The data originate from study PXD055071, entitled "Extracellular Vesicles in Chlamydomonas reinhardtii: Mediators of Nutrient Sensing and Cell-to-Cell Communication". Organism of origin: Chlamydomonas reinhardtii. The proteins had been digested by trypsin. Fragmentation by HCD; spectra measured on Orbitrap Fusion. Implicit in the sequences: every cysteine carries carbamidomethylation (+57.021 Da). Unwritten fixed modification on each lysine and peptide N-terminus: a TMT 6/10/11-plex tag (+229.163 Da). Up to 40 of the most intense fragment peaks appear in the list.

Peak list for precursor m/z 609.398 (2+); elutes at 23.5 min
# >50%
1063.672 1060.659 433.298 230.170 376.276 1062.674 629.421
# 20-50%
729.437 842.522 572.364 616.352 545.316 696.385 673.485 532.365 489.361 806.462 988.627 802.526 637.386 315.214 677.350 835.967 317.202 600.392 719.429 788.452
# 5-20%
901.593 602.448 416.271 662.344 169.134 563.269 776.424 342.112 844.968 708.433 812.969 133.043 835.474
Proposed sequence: SVEALIK
ID confidence: high, 99%
Molecular formula: C50[13C]8H102N10[15N]2O15
Calculated mass: 1216.7797 Da
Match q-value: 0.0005
Organism: Chlamydomonas reinhardtii
Identified fragments: 376.276 (y1), 489.361 (y2), 602.448 (y3), 673.485 (y4), 802.526 (y5), 901.593 (y6), 317.202 (b1), 416.271 (b2), 545.316 (b3), 616.352 (b4), 729.437 (b5), 842.522 (b6), 600.392 (prec-H2O^2), 230.170 (whole tag)